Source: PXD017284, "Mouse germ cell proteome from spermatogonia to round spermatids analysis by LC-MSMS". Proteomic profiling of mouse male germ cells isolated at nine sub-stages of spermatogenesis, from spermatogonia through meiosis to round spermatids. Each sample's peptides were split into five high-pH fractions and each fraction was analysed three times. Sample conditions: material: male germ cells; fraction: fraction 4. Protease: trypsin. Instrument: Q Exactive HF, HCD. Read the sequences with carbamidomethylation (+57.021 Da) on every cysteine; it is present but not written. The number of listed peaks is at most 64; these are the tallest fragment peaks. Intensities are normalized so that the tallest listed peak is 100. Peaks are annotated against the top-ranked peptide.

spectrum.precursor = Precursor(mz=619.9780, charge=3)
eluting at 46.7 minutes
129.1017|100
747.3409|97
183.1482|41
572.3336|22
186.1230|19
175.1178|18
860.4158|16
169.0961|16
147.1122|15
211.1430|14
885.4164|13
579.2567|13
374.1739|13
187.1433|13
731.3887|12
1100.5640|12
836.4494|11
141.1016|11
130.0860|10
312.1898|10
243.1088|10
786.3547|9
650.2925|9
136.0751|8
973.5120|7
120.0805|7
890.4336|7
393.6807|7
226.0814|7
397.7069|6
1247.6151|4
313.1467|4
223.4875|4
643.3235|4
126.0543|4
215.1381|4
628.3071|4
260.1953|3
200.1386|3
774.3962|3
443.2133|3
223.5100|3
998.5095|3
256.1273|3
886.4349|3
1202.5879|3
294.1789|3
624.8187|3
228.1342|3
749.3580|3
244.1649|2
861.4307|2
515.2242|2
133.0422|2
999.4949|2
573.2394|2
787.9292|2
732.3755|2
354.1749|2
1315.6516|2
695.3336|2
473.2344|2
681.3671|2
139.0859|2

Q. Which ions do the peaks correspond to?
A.
175.1178 y1 +R
579.2567 y5
650.2925 y6 +A
747.3409 y7 +P
374.1739 y7²⁺
860.4158 y8 +L
973.5120 y9 +L
243.1088 b2 +NQ
786.3547 b7
393.6807 b7²⁺
885.4164 b8 +V
443.2133 b8²⁺
998.5095 b9 +L
226.0814 b2-NH3
354.1749 b3-NH3
256.1273 int PAS
515.2242 int PASCV
628.3071 int PASCVL
133.0422 immonium C(cam)

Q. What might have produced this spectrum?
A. NQKPASCVLLPASGMER, very strong, 99%

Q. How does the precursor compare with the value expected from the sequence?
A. The calculated value is m/z 619.9818, and the resulting error is -6.2 ppm.

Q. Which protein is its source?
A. Zinc finger protein 462 (Znf462, B1AWL2), residues 1230 to 1246 (other genes whose proteins hold it: 1).

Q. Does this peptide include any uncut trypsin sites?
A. Missed cleavages: none.